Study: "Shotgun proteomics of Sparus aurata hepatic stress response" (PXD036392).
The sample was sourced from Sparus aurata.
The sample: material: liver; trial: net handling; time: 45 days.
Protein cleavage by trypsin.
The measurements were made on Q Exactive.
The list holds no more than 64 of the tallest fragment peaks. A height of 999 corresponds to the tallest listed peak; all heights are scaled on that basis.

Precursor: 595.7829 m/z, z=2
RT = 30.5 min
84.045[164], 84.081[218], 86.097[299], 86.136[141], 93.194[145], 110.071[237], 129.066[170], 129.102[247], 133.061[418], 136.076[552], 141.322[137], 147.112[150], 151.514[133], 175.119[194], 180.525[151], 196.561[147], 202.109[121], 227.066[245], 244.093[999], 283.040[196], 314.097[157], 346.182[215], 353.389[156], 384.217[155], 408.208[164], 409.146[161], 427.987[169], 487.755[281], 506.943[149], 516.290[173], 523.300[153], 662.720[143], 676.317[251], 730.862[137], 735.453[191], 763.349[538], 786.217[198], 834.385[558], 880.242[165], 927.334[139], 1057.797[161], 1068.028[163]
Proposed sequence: DQLASC[Carbamidomethyl]AVGGGR
ID confidence: 99%
Alternatives: none close
PTMs: carbamidomethylation on C6 | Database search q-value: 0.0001 | Protein: Peptidoglycan recognition protein 6 (PGLYRP2, A0A671Y513) | Location: 418-429 | Order not fixed by the main ion series: D1-Q2, A7-V8
Ion assignments: 84.045 [Q-NH3 immonium]; 86.097 [L/I immonium]; 175.119 [y1]; 227.066 [b2-NH3]; 244.093 [b2]; 346.182 [y4]; 516.290 [y6]; 676.317 [y7]; 763.349 [y8]; 834.385 [y9]